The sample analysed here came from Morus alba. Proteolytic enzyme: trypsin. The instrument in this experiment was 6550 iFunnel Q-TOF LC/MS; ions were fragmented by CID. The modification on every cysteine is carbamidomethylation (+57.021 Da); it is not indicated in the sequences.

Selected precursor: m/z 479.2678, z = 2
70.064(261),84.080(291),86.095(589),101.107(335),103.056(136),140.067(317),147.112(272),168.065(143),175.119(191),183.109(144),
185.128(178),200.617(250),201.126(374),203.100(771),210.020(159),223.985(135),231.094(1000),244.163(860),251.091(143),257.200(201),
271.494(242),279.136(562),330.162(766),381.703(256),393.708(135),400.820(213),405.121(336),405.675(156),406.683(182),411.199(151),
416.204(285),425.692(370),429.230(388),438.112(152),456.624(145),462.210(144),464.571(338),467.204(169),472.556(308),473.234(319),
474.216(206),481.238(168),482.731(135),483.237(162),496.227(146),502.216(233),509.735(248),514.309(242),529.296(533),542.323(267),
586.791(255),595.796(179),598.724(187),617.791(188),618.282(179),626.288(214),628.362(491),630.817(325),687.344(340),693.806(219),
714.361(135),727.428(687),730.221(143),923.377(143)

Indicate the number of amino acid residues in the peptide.
The peptide is 9 residues long.

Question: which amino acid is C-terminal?
K (lysine).

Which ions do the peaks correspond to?
y1+ +K = 147.112, y2+ +P = 244.163, y4+ +GD = 416.204, y5+ +I = 529.296, y6+ +V = 628.362, y7+ +V = 727.428, b2+ +TE = 231.094, b3+ +V = 330.162, b4+ +V = 429.230, b5+ +I = 542.323, b7+ +GD = 714.361, a2+ = 203.100, imm P = 70.064, imm K-NH3 = 84.080, imm L/I = 86.095, imm K = 101.107

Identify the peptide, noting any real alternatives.
TEVVIGDPK (99%)

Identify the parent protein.
Universal stress protein A-like protein (L484_007710, W9SLX9, Morus notabilis), residues 107 to 115.